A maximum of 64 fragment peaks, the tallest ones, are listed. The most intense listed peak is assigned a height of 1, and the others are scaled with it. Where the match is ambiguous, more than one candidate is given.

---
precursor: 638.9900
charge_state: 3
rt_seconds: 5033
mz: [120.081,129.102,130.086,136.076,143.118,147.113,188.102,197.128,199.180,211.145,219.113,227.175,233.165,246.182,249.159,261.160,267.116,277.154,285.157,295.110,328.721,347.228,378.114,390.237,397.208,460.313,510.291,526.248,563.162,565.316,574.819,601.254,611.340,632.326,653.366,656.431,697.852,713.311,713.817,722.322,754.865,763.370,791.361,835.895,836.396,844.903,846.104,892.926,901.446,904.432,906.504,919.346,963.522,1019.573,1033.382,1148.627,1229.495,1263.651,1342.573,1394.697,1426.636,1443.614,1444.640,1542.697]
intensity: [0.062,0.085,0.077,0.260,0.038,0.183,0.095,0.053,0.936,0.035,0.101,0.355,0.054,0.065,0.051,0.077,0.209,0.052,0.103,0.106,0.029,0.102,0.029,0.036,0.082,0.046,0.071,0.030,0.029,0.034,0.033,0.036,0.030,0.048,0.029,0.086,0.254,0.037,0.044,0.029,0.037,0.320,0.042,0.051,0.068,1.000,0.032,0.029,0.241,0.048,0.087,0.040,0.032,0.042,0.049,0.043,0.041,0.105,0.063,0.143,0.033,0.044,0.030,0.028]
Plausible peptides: unknown
Observed mass: 1913.948 Da

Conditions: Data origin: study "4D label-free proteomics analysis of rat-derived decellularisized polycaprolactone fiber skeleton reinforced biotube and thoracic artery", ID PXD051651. Sample source (organism): Rattus norvegicus. The protease here was trypsin. Spectra were acquired by HCD fragmentation; the instrument was Orbitrap Fusion.